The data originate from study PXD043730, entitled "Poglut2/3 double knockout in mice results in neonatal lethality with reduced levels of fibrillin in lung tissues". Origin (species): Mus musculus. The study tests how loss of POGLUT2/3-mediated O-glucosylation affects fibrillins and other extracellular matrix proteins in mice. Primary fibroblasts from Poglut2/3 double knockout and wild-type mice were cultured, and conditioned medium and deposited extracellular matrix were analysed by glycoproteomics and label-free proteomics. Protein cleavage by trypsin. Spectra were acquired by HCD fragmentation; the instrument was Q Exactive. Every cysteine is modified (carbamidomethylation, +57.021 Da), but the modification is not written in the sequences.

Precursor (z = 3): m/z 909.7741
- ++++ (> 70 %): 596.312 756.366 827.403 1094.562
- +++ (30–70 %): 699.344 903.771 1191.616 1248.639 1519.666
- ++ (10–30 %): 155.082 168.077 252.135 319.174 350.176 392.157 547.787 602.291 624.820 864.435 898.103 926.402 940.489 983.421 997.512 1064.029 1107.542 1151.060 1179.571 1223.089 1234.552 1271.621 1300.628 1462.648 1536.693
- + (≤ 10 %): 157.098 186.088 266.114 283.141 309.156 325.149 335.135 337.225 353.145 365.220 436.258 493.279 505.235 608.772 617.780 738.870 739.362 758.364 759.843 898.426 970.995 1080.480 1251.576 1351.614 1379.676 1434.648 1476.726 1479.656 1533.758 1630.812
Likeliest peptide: QGPSGSSGERGPPGPMGPPGLAGPPGESGR
Estimated confidence: 99%
Modifications: none
Formula: C113H179N37O40S
Calculated mass: 2726.2831 Da
Error: +6.4 ppm
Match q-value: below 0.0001
Organism: Mus musculus
Order not shown by the fragments: Q1-G2, G8-E9, R10-G11, G26-E27, S28-R30
Interpreted peaks:
internal-GP	155.082
b2-H2O	168.077
b2	186.088
internal-GPP	252.135
b3-NH3	266.114
b3	283.141
internal-GPPG	309.156
y3	319.174
y7++	350.176
b4-NH3	353.145
internal-PPGL	365.220
internal-PPGLA	436.258
internal-PPGLAG	493.279
y5	505.235
y12++	547.787
y13++	596.312
y6	602.291
b14-NH3++	617.780
y14++	624.820
y7	699.344
y16++	738.870
y8	756.366
b17-H2O++	759.843
y9	827.403
y19++	864.435
precursor-H2O+++	903.771
b10-NH3	926.402
y10	940.489
y21++	970.995
b11-NH3	983.421
y11	997.512
y23++	1064.029
b12-NH3	1080.480
y12	1094.562
y24++	1107.542
y25++	1151.060
y26++	1179.571
y13	1191.616
y27++	1223.089
b14-NH3	1234.552
y14	1248.639
b14	1251.576
y28++	1271.621
y15	1379.676
b16-NH3	1462.648
y16	1476.726
b17-NH3	1519.666
y17	1533.758
b17	1536.693
y18	1630.812